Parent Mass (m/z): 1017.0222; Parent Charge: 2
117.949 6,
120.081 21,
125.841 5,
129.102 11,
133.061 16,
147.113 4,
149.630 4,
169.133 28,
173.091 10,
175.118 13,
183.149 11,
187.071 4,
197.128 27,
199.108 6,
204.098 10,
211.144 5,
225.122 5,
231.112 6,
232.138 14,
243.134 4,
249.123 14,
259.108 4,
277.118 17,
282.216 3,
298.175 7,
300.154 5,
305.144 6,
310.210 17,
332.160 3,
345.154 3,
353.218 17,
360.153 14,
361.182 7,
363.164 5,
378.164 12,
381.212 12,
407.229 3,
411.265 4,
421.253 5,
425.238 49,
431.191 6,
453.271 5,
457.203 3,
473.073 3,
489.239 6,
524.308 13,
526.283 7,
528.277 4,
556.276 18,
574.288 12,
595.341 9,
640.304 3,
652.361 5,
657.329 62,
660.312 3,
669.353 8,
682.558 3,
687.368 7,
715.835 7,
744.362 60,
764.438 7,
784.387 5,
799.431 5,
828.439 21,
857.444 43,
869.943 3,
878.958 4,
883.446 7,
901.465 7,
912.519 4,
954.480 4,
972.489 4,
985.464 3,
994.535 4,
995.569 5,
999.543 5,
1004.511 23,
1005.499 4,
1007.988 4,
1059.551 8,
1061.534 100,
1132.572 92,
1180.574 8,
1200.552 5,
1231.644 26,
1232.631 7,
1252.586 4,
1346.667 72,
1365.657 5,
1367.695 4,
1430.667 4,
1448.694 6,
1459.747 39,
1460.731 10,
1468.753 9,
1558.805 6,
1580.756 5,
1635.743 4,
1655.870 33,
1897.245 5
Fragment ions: {"immonium F": 120.08, "int. PV-CO": 169.13, "y1": 175.12, "int. EG": 187.07, "int. PV": 197.13, "int. TP": 199.11, "y2": 232.14, "a2": 249.12, "b2-H2O": 259.11, "b2": 277.12, "int. TPV": 298.18, "int. PVI": 310.21, "b3-H2O": 360.15, "y3": 361.18, "b3": 378.16, "int. PVID": 425.24, "b4-H2O": 457.20, "y4": 489.24, "int. PVIDV": 524.31, "b5-H2O": 556.28, "b5": 574.29, "int. PVIDVA": 595.34, "y6-NH3": 640.30, "y6": 657.33, "b6-H2O": 669.35, "b6": 687.37, "y7": 744.36, "b7-H2O": 784.39, "y16²⁺": 828.44, "y8": 857.44, "y17²⁺": 878.96, "b8-H2O": 883.45, "b8": 901.47, "y9": 1004.51, "y10": 1061.53, "y11": 1132.57, "y12": 1231.64, "y13": 1346.67, "y14": 1459.75, "y15": 1558.81, "y16": 1655.87}
Plausible peptides:
1. EFTPVIDVAGFLSPAQEGR (99%)
Modifications: none; Formula: C92H141N23O29; Precursor mass error: +1.6 ppm; Share of listed intensity explained: 73%; Taxon: Marchantia polymorpha; Neutral mass: 2032.030 Da; Stretches of unproven order: E1-F2, P14-A15

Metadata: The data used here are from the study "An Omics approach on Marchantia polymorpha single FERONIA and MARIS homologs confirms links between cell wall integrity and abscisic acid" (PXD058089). Organism: Marchantia polymorpha. The sample: run type: fraction series; material: thallus with rhizoids; pooled conditions: Tak-1, Tak-2, Mpfer-1, Mpmri-1; extract: strong cation exchange fractionation; fraction: SCX fraction 6. The peptides come from proteins digested with trypsin. The instrument in this experiment was Q Exactive Plus; ions were fragmented by HCD.